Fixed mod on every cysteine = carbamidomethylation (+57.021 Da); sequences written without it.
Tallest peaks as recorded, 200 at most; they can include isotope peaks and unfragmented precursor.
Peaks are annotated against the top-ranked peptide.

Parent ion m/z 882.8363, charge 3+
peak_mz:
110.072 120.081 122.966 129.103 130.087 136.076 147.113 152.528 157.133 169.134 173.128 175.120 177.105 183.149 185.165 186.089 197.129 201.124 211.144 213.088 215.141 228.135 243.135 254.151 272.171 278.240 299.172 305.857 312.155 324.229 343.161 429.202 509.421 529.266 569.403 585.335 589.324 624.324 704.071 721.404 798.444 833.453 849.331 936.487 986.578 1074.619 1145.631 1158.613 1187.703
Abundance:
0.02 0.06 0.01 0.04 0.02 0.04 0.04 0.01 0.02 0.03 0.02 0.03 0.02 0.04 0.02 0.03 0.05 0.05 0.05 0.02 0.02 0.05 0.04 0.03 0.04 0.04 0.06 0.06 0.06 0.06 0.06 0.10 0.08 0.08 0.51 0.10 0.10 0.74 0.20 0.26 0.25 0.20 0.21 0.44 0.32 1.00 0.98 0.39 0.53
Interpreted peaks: 147.113 y1 +K | 569.403 y5 | 1074.619 y9 | 1187.703 y10 +L | 721.404 b7 | 936.487 b10 +GGT | 624.324 b13++ +PVD | 129.103 y1-H2O | 130.087 y1-NH3 | 169.134 internal PV-CO | 183.149 internal PL-CO | 197.129 internal PV | 211.144 internal PL | 228.135 internal LN | 312.155 internal PVD | 324.229 internal PLI | 343.161 internal LND | 110.072 H immonium | 136.076 Y immonium
Ranked matches:
1. KGVGEHIGGTPVDLVLNDLYPLIVK: 90%
PTMs: none; Calculated mass: 2645.4792 Da; Error: +3.0 ppm; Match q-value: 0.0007; Order not shown by the fragments: K1-I7, G8-T10, P11-D13, L14-V15, N17-Y20, P21-V24

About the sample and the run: The study's record names Homo sapiens and Toxoplasma gondii RH. The sample: strain: RH AP2XII-1 mAID / AP2XI-2 mAID; material: infected human foreskin fibroblast cells; genotype: AP2XII-1 and AP2XI-2 conditional double knockdown (auxin-inducible degron); treatment: indole-3-acetic acid (AP2 depletion); time: 48 h; medium: DMEM with 10% fetal bovine serum. Cleaved with trypsin. Instrument | Q Exactive HF.